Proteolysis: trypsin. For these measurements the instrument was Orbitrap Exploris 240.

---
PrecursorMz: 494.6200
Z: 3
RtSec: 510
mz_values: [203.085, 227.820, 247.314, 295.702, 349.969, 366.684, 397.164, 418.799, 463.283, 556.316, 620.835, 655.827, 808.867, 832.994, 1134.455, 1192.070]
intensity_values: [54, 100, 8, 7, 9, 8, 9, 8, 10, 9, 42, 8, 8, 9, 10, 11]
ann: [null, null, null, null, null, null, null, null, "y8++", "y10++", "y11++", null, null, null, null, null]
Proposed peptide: LKEGEPVDVAIRR, probability 0.90
PTMs: none
Calculated monoisotopic mass: 1480.8362 Da
Bond coverage: 3 of 12
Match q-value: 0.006
Precursor neutral mass: 1480.838 Da